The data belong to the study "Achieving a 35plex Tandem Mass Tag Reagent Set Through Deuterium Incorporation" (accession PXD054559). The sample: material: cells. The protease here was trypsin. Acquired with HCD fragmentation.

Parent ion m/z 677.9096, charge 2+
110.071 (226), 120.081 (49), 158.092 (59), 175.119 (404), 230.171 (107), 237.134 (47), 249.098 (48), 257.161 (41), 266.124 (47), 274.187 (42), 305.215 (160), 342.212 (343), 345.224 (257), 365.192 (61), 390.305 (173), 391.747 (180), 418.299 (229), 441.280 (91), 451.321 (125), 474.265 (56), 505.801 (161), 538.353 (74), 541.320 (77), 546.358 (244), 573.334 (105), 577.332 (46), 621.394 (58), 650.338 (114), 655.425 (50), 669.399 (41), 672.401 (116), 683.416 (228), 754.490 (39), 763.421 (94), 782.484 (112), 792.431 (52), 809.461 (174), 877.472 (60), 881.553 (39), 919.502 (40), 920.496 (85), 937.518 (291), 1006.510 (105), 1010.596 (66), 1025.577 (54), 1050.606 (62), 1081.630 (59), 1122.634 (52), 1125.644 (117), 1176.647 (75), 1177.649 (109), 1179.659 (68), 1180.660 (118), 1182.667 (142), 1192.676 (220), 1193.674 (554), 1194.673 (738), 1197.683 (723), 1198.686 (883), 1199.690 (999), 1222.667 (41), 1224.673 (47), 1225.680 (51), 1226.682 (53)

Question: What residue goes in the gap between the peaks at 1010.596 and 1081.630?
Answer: Gap of 71.034 observed, consistent with residue mass 71.037 for alanine (A).

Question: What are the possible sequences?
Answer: [TMTpro]-IQHVVEAVR 99%

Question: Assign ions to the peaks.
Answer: 110.071 -> imm(H), 158.092 -> y1-NH3, 175.119 -> y1, 257.161 -> y2-NH3, 274.187 -> y2, 305.215 -> whole tag, 345.224 -> y3, 365.192 -> int QHV, 390.305 -> a1, 391.747 -> b4 2+, 418.299 -> b1, 441.280 -> b5 2+, 474.265 -> y4, 505.801 -> b6 2+, 541.320 -> b7 2+, 546.358 -> b2, 573.334 -> y5, 655.425 -> a3, 669.399 -> p-NH3 2+, 672.401 -> y6, 683.416 -> b3, 754.490 -> a4, 782.484 -> b4, 792.431 -> y7-NH3, 809.461 -> y7, 881.553 -> b5, 919.502 -> y8-H2O, 920.496 -> y8-NH3, 937.518 -> y8, 1010.596 -> b6, 1081.630 -> b7

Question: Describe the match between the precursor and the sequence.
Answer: m/z (calc) = 677.9099; error = -0.5 ppm.